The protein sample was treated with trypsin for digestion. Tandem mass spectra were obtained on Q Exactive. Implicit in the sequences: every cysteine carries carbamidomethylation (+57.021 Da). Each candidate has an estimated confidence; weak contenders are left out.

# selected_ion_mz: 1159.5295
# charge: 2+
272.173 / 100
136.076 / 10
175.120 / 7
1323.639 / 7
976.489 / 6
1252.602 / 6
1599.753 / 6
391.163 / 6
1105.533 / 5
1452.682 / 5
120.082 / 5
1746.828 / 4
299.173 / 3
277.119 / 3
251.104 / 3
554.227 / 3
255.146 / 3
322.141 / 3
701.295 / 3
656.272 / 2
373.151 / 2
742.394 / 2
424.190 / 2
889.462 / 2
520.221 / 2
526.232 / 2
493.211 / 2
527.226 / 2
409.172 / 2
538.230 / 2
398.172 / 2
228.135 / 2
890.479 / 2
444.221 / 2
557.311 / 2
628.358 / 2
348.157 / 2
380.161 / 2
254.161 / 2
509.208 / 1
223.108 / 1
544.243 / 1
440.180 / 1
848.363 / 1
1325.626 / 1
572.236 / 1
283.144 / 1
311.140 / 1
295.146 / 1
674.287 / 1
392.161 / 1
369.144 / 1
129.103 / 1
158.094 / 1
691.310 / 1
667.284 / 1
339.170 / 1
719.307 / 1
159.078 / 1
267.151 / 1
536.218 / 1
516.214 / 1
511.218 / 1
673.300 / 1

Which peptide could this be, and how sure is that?
TGYSYFFEAFESFNALGDPR (0.99)

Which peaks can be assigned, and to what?
y2 = 272.173 | imm Y = 136.076 | y1 = 175.120 | y12 = 1323.639 | y9 = 976.489 | y11 = 1252.602 | y14 = 1599.753 | b4-H2O = 391.163 | y10 = 1105.533 | y13 = 1452.682 | imm F = 120.082 | y15 = 1746.828 | NAL internal = 299.173 | FE internal = 277.119 | YS internal = 251.104 | b5-H2O = 554.227 | y2-NH3 = 255.146 | b3 = 322.141 | b6-H2O = 701.295 | y7 = 742.394 | FFE internal = 424.190 | y8 = 889.462 | b4 = 409.172 | SYF internal = 398.172 | y4 = 444.221 | y5 = 557.311 | FEA internal = 348.157 | SYF-H2O internal = 380.161 | y2-H2O = 254.161 | YS-CO internal = 223.108 | a5 = 544.243 | b7-H2O = 848.363 | b5 = 572.236 | YF-CO internal = 283.144 | YF internal = 311.140 | FF internal = 295.146 | y1-NH3 = 158.094 | a6 = 691.310 | b6 = 719.307 | b2 = 159.078 | FF-CO internal = 267.151 | FESF internal = 511.218

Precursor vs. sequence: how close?
Using the theoretical m/z of 1159.5237, one obtains an error of +5.0 ppm.